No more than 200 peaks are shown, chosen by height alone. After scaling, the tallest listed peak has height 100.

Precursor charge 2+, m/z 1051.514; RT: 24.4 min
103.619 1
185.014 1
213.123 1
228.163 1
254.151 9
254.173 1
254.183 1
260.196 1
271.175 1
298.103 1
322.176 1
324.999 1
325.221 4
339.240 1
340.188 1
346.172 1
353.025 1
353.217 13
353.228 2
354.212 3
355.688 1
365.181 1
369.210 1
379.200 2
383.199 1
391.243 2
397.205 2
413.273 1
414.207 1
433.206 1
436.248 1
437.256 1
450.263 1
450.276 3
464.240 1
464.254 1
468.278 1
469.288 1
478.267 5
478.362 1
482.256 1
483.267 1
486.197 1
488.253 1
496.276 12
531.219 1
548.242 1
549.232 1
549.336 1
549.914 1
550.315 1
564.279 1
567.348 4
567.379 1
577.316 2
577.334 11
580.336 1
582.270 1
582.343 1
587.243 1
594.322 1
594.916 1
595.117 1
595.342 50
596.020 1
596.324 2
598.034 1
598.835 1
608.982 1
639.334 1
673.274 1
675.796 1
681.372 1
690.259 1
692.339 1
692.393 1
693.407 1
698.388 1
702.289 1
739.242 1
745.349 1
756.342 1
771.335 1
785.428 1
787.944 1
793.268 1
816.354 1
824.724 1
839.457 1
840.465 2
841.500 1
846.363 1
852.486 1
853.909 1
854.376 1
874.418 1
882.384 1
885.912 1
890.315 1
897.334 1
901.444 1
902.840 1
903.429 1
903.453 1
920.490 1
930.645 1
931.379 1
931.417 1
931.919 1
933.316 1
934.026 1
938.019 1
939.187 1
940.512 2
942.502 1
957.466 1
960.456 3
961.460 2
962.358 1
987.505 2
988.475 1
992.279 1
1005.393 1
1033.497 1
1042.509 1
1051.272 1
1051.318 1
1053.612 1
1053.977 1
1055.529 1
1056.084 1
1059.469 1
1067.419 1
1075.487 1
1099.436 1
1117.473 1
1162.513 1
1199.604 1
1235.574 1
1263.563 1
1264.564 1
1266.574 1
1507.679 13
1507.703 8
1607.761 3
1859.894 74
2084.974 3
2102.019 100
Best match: ELPGVVPFTSDGPNDWMIK
Chance of being right: 99%
Explained intensity: 80%; Cleavages seen: 14 of 18; Species: Akkermansia muciniphila; Order not shown by the fragments: E1-L2, P13-N14, W16-M17, I18-K19
Peak identities: 254.151 [internal PGV], 260.196 [y2], 322.176 [b3-H2O], 340.188 [b3], 346.172 [internal PFT], 353.217 [internal PGVV], 369.210 [a4], 379.200 [b4-H2O], 397.205 [b4], 433.206 [internal PFTS], 468.278 [a5], 478.267 [b5-H2O], 496.276 [b5], 567.348 [a6], 577.316 [y4], 577.334 [b6-H2O], 595.342 [b6], 692.339 [y5], 692.393 [b7], 745.349 [y13-H2O^2], 839.457 [b8], 903.429 [y7], 940.512 [b9], 960.456 [y8], 961.460 [y8 isotope], 1042.509 [p-H2O^2], 1075.487 [y9], 1162.513 [y10], 1199.604 [b12], 1263.563 [y11], 1264.564 [y11 isotope], 1507.679 [y13], 1507.703 [b15-H2O], 1859.894 [y17], 2102.019 [p]

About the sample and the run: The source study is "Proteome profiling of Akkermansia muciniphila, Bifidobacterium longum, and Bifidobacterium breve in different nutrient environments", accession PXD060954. Organism: Akkermansia muciniphila ATCC BAA-835. For digestion, trypsin was used. The experiment used timsTOF Pro as its mass spectrometer.